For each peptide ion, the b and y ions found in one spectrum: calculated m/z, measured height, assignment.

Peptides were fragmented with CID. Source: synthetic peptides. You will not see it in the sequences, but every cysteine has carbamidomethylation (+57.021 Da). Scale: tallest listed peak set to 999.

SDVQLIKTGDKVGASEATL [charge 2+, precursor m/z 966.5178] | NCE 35
302.135 40 b3
304.187 5 y3
430.193 68 b4
438.245 18 y9(2+)
495.759 16 y10(2+)
520.261 39 y5
524.269 38 y11(2+)
529.280 13 b10(2+)
543.277 318 b5
591.298 58 y6
593.327 15 b11(2+)
648.320 50 y7
656.361 283 b6
671.372 31 b13(2+)
695.383 54 y14(2+)
747.388 122 y8
750.407 117 b15(2+)
751.925 143 y15(2+)
784.456 87 b7
814.928 234 b16(2+)
815.954 124 y16(2+)
850.447 313 b17(2+)
865.488 999 y17(2+)
875.483 341 y9
885.504 225 b8
900.971 570 b18(2+)
942.525 133 b9
990.510 38 y10
1047.532 255 y11
1057.552 418 b10
1148.579 533 y12
1185.647 176 b11
1276.674 501 y13
1284.716 270 b12
1341.737 117 b13
1389.758 193 y14
1412.774 157 b14
1499.806 50 b15
1502.842 70 y15
1630.901 6 y16
1699.886 20 b17

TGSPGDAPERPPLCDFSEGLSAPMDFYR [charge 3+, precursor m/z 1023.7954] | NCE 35
338.182 6 y2
343.161 3 b4
400.183 3 b5
414.689 7 y6(2+)
450.208 5 y7(2+)
484.725 5 b10(2+)
485.251 64 y3
493.724 2 y8(2+)
515.210 59 b6
533.252 8 b11(2+)
550.266 34 y9(2+)
578.776 2 y10(2+)
581.778 5 b12(2+)
586.247 66 b7
600.278 23 y4
643.298 7 y11(2+)
683.299 5 b8
718.335 13 b14(2+)
731.318 15 y5
760.348 59 y13(2+)
775.849 45 b15(2+)
812.342 25 b9
817.861 14 y14(2+)
828.371 999 y6
849.383 109 b16(2+)
892.899 116 b17(2+)
899.408 396 y7
957.420 167 b18(2+)
968.443 212 b10
985.931 74 b19(2+)
986.440 843 y8
1002.945 16 y17(2+)
1099.524 137 y9
1156.546 251 y10
1194.043 6 y20(2+)
1275.633 25 b13
1285.588 79 y11
1293.068 72 b25(2+)
1366.602 37 b26(2+)
1372.620 73 y12
1435.663 9 b14
1448.134 37 b27(2+)
1519.689 21 y13
1550.690 10 b15
1634.716 32 y14
1697.759 5 b16
1784.791 5 b17
1794.746 4 y15

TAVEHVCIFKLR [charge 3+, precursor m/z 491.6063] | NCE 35
173.092 68 b2
175.119 9 y1
208.653 3 y3(2+)
272.160 22 b3
282.187 9 y4(2+)
288.203 8 y2
399.184 14 b7(2+)
401.203 28 b4
416.298 19 y3
418.744 23 y6(2+)
468.278 50 y7(2+)
529.260 5 b9(2+)
536.808 183 y8(2+)
538.262 45 b5
563.366 31 y4
593.308 21 b10(2+)
601.329 279 y9(2+)
637.330 30 b6
649.850 8 b11(2+)
650.863 999 y10(2+)
676.450 10 y5
686.382 79 y11(2+)
797.361 7 b7
836.481 35 y6
910.445 7 b8
935.549 7 y7
1057.514 4 b9
1072.608 1 y8

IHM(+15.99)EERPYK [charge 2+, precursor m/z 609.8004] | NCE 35
251.150 646 b2
264.118 7 b4(2+)
328.639 28 b5(2+)
346.690 9 y5(2+)
398.186 179 b3
407.229 292 y3
411.211 63 y6(2+)
484.729 45 y7(2+)
527.228 279 b4
536.748 478 b8(2+)
553.258 979 y8(2+)
563.330 441 y4
656.271 155 b5
692.373 335 y5
812.372 245 b6
821.415 463 y6
909.425 49 b7
968.451 999 y7
1072.488 182 b8

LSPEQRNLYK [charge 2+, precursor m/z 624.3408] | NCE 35
201.123 8 b2
298.176 1 b3
310.176 45 y2
356.193 2 b6(2+)
411.235 46 y6(2+)
413.214 6 b7(2+)
423.260 9 y3
427.219 9 b4
469.756 12 b8(2+)
475.756 4 y7(2+)
524.283 999 y8(2+)
537.303 54 y4
551.288 22 b9(2+)
555.277 5 b5
567.799 161 y9(2+)
693.404 19 y5
711.378 12 b6
821.463 68 y6
825.421 22 b7
938.505 91 b8
950.505 14 y7
1047.558 87 y8
1101.569 107 b9
1134.590 2 y9

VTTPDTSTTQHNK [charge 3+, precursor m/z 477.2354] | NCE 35
147.113 3 y1
201.123 83 b2
261.156 6 y2
302.171 3 b3
314.164 6 y5(2+)
364.688 5 y6(2+)
398.215 10 y3
399.224 9 b4
408.204 2 y7(2+)
458.728 80 y8(2+)
514.251 4 b5
516.241 16 y9(2+)
526.273 5 y4
564.768 317 y10(2+)
585.275 13 b11(2+)
615.291 999 y11(2+)
615.298 999 b6
627.321 10 y5
642.297 30 b12(2+)
665.815 119 y12(2+)
702.330 2 b7
728.369 2 y6
803.378 2 b8
815.401 2 y7
904.426 1 b9
916.448 1 y8
1169.543 1 b11

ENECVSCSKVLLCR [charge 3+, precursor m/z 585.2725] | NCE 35
175.119 5 y1
224.620 4 y3(2+)
244.093 28 b2
281.163 31 y4(2+)
330.697 29 y5(2+)
335.150 42 y2
373.135 13 b3
394.744 15 y6(2+)
438.260 53 y7(2+)
448.234 180 y3
518.276 98 y8(2+)
547.716 16 b9(2+)
561.792 999 y9(2+)
597.250 13 b10(2+)
611.326 277 y10(2+)
632.234 11 b5
653.792 9 b11(2+)
660.386 106 y5
691.341 268 y11(2+)
710.334 3 b12(2+)
719.266 4 b6
755.862 141 y12(2+)
788.481 2 y6
812.884 3 y13(2+)
879.297 3 b7
966.329 1 b8
1035.544 1 y8

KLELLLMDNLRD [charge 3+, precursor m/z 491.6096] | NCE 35
186.118 1 b3(2+)
202.119 2 y3(2+)
242.186 12 b2
242.660 12 b4(2+)
259.140 26 y4(2+)
290.146 124 y2
299.202 45 b5(2+)
316.654 120 y5(2+)
355.744 301 b6(2+)
371.229 21 b3
382.174 638 y6(2+)
403.230 146 y3
421.264 329 b7(2+)
438.716 248 y7(2+)
478.778 140 b8(2+)
484.313 81 b4
495.258 1 y8(2+)
517.273 206 y4
535.799 96 b9(2+)
551.800 27 y9(2+)
592.341 125 b10(2+)
597.397 713 b5
616.321 53 y10(2+)
632.300 752 y5
670.392 511 b11(2+)
672.863 20 y11(2+)
710.481 999 b6
763.340 372 y6
841.522 98 b7
876.424 28 y7
956.549 20 b8
989.508 1 y8
1070.591 8 b9

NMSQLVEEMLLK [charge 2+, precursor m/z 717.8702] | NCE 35
246.091 253 b2
260.197 205 y2
333.123 127 b3
373.281 146 y3
461.181 120 b4
504.321 218 y4
574.265 299 b5
595.328 57 y10(2+)
633.364 363 y5
660.849 235 y11(2+)
673.334 999 b6
762.407 735 y6
802.376 124 b7
861.475 931 y7
931.419 89 b8
974.559 778 y8
1062.459 112 b9
1102.618 210 y9
1175.543 200 b10
1189.650 732 y10
1288.628 172 b11
1320.690 20 y11